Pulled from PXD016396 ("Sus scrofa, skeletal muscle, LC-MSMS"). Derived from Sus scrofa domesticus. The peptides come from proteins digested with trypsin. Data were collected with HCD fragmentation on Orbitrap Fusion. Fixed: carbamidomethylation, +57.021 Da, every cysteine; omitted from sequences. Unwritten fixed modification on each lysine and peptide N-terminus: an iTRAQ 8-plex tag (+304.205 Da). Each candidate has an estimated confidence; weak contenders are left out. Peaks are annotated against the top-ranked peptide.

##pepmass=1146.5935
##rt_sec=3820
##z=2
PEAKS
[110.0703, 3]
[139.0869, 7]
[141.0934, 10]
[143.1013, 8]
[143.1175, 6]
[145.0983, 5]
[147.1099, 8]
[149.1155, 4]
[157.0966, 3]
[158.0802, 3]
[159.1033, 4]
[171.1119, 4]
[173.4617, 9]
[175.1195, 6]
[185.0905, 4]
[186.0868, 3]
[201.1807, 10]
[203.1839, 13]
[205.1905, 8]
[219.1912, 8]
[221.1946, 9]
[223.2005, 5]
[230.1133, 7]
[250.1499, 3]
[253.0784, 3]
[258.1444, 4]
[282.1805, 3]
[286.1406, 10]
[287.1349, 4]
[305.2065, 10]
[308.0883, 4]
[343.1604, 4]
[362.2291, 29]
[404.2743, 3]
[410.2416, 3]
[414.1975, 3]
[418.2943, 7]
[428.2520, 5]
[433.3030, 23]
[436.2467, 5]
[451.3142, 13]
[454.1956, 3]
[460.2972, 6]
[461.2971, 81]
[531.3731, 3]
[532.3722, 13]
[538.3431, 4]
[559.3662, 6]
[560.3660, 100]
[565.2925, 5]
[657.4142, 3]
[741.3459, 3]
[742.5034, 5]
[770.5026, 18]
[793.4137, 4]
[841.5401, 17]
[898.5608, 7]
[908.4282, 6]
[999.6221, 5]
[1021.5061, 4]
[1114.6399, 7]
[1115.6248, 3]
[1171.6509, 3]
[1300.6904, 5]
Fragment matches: 362.2291 -> b1 | 461.2971 -> b2 | 560.3660 -> b3 | 657.4142 -> b4 | 770.5026 -> b5 | 841.5401 -> b6 | 898.5608 -> b7 | 999.6221 -> b8 | 1114.6399 -> b9 | 1171.6509 -> b10 | 1300.6904 -> b11 | 258.1444 -> y3-H2O | 433.3030 -> a2 | 532.3722 -> a3 | 742.5034 -> a5 | 143.1175 -> internal-GL-CO | 171.1119 -> internal-GL | 186.0868 -> internal-QG | 230.1133 -> internal-TQ | 282.1805 -> internal-PLA | 287.1349 -> internal-TQG | 343.1604 -> internal-GLDG | 414.1975 -> internal-QGLD
Putative IDs:
#1 GVVPLAGTDGETTTQGLDGLS, almost certain
Modifications: only the fixed ones
Monoisotopic mass: 2291.1799 Da
Precursor error: -3.3 ppm
Intensity explained: 60%
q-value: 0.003
Observed mass: 2291.172 Da
Specificity: one end was not made by the enzyme
Order taken from the database: T12-S21